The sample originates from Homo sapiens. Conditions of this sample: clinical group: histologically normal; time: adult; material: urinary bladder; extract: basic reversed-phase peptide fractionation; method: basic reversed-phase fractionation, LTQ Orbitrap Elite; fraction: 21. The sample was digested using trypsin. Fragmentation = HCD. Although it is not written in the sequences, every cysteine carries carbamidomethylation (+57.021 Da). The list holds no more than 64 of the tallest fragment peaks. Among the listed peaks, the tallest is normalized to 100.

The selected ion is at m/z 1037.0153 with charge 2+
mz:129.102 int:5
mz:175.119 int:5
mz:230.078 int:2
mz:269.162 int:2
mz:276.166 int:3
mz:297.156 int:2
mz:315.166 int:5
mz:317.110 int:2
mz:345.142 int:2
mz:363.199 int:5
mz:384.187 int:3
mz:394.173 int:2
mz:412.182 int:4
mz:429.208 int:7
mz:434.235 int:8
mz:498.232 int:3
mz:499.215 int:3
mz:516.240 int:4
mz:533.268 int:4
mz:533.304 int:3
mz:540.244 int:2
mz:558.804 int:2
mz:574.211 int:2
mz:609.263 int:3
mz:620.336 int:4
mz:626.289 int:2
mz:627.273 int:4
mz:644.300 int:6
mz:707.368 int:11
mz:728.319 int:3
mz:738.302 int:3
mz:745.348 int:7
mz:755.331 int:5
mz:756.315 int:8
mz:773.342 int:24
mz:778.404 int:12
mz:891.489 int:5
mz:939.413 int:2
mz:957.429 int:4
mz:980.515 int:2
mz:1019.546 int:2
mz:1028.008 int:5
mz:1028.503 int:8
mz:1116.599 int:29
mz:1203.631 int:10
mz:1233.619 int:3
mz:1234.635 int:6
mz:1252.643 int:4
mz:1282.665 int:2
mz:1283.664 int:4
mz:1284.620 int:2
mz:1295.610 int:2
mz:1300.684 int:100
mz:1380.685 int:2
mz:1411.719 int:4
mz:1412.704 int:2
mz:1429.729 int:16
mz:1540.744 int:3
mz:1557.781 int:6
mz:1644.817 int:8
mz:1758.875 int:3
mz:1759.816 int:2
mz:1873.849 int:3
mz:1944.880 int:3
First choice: KAN[+0.9840]NSQEPSPQLASSVASTR
Estimated confidence: 0.95
Runners-up: KANN[+0.9840]SQEPSPQLASSVASTR 0.05
Too few site-determining ions to place the modification firmly.
Mods: deamidation on N3 | Chemical formula: C84H141N27O34 | Mass error: +1.3 ppm | Matched intensity: 86% | Bond coverage: 17 of 19 | Organism: Homo sapiens | Observed mass: 2072.016 Da
Ion assignments under the best match: 175.119 = y(1), 230.078 = N[+0.9840]N internal, 276.166 = y(2), 297.156 = b(3)-H2O, 315.166 = b(3), 317.110 = N[+0.9840]NS internal, 345.142 = SQE internal, 363.199 = y(3), 412.182 = b(4)-NH3, 429.208 = b(4), 434.235 = y(4), 498.232 = b(5)-H2O, 499.215 = b(5)-NH3, 516.240 = b(5), 533.304 = y(5), 558.804 = y(11)^2, 620.336 = y(6), 626.289 = b(6)-H2O, 627.273 = b(6)-NH3, 644.300 = b(6), 707.368 = y(7), 745.348 = a(7), 755.331 = b(7)-H2O, 756.315 = b(7)-NH3, 773.342 = b(7), 778.404 = y(8), 891.489 = y(9), 939.413 = b(9)-H2O, 957.429 = b(9), 1019.546 = y(10), 1028.008 = precursor-H2O^2, 1028.503 = precursor-NH3^2, 1116.599 = y(11), 1203.631 = y(12), 1282.665 = y(13)-H2O, 1283.664 = y(13)-NH3, 1295.610 = b(12), 1300.684 = y(13), 1411.719 = y(14)-H2O, 1412.704 = y(14)-NH3, 1429.729 = y(14), 1557.781 = y(15), 1644.817 = y(16), 1758.875 = y(17)